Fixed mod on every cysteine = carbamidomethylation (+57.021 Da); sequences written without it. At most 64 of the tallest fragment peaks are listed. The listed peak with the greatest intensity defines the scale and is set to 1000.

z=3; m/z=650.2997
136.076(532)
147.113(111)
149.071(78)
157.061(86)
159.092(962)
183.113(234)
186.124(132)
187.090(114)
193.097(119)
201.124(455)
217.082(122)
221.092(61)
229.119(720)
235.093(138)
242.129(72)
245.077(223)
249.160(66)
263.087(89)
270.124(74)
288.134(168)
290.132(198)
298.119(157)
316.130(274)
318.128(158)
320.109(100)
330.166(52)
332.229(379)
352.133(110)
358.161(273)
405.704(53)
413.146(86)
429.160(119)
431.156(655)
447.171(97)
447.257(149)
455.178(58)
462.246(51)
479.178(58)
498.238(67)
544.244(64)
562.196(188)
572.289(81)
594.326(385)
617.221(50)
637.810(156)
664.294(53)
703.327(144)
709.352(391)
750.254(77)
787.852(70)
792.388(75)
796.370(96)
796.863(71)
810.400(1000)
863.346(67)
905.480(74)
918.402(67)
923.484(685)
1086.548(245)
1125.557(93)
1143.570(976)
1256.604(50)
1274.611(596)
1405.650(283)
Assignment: IDEWMMGYLTDFDGKK - almost certain
Elemental formula: C88H129N19O27S2; Theoretical neutral mass: 1947.8747 Da; Error: +1.3 ppm; Share of listed intensity explained: 92%; Bond coverage: 14 of 15; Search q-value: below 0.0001; From protein: Chaperone protein HtpG (htpG, Q7N0P4); Protein positions: 467-482; Protein's organism: Photorhabdus laumondii; Precursor neutral mass: 1947.877 Da; Order not fixed by the main ion series: G14-K15
Fragment assignments: 810.400: y_7; 1143.570: y_10; 159.092: imm W; 229.119: b_2; 923.484: y_8; 431.156: int DEW; 1274.611: y_11; 136.076: imm Y; 201.124: a_2; 709.352: y_6; 594.326: y_5; 332.229: y_3; 1405.650: y_12; 316.130: int EW; 358.161: b_3; 1086.548: y_9; 245.077: int DE; 290.132: int WM-CO; 562.196: int DEWM; 288.134: int EW-CO; 318.128: int WM; 298.119: int EW-H2O; 637.810: y_11++; 447.257: y_4; 703.327: y_12++; 235.093: int MM-CO; 186.124: int GK; 217.082: int TD; 429.160: int EWM-H2O; 193.097: int GY-CO; 147.113: y_1; 352.133: int MGY; 320.109: int MMG; 447.171: int EWM; 796.370: y_13++; 1125.557: y_10-H2O; 263.087: int MM; 413.146: int DEW-H2O; 572.289: y_10++; 792.388: y_7-H2O; 905.480: y_8-H2O; 796.863: y_13++ 13C; 787.852: y_13-NH3++; 863.346: b_7; 918.402: y_15++; 544.244: b_4; 221.092: int GY; 479.178: int TDFD; 405.704: y_7++; 330.166: a_3; 462.246: y_8++; 1256.604: y_11-H2O

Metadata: The origin of the sample is Photorhabdus laumondii. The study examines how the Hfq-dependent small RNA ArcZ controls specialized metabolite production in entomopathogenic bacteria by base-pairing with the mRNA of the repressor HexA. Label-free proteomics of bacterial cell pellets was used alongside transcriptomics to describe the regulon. Protein cleavage by trypsin. Spectra were acquired on Q Exactive.